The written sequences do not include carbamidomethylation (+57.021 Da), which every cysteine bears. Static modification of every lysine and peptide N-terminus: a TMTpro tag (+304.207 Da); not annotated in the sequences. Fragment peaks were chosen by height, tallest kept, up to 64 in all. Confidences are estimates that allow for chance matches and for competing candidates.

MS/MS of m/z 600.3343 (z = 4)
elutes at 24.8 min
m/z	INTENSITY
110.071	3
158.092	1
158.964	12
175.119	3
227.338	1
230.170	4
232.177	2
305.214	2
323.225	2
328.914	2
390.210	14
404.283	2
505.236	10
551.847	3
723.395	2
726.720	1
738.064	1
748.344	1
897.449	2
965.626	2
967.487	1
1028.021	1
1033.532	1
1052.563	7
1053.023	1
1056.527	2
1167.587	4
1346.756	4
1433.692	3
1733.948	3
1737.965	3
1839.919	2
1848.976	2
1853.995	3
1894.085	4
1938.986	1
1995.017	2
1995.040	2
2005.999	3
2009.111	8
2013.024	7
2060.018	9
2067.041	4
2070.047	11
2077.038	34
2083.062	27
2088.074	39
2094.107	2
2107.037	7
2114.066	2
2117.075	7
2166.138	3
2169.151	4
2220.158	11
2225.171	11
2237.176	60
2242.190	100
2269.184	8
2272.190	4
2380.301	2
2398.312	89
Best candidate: VKEHEDKDDASGR
P(correct): 90%
Modified residues: only the fixed ones; Formula: C83[13C]21H171N23[15N]6O34; Error: +0.5 ppm; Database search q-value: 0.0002; Residues the ladder does not order: K2-E3, K7-D8, A10-G12
Ions assigned:
- 175.119: y1
- 390.210: y4
- 505.236: y5
- 1052.563: y7
- 1167.587: y8
- 1433.692: y10
- 1995.040: y12
- 404.283: b1
- 965.626: b3
- 551.847: b4++
- 1346.756: b6
- 1894.085: b8
- 2009.111: b9
- 158.092: y1-NH3
- 2398.312: parent
- 110.071: imm H
- 305.214: whole tag

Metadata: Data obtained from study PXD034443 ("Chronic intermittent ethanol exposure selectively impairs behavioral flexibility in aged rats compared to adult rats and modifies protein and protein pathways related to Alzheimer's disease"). Sample: Rattus norvegicus. Conditions of this sample: material: hippocampus; time: young adult (8 weeks old at start); tmt mix: ethanol gavage and water gavage rats; fraction: 24. The digestion used trypsin. Spectra from Q Exactive HF.